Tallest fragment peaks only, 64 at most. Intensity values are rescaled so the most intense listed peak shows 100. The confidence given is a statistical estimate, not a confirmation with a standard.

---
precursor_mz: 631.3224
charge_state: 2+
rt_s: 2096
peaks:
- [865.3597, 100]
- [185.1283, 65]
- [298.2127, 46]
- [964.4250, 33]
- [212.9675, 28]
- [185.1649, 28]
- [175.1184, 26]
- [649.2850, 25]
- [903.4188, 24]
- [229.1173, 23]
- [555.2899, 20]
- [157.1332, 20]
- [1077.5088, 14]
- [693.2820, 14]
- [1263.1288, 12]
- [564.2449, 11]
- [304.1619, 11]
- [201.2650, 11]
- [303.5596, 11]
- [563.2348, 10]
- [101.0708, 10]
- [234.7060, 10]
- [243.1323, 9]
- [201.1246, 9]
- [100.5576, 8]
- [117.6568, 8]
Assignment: IALVSEGNSESR, probable
PTMs: none
Formula: C51H88N16O21
Monoisotopic mass: 1260.6310 Da
Explained intensity: 56%
Cleavages seen: 5 of 11
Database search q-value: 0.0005
Taxon: Bos taurus
Measured neutral mass: 1260.630 Da
Residues the ladder does not order: I1-A2, S5-E6, G7-S11
Explained peaks:
865.36  y8
185.13  b2
298.21  b3
964.43  y9
175.12  y1
649.29  y6
157.13  a2
1077.51  y10

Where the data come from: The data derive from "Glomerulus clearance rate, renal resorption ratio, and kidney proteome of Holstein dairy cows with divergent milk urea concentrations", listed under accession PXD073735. The sample was obtained from Bos taurus. The sample: strain: German Holstein; material: kidney cortex and medulla; medium: total mixed ration, 15% crude protein. Cleavage enzyme: trypsin. Source instrument: Q Exactive HF.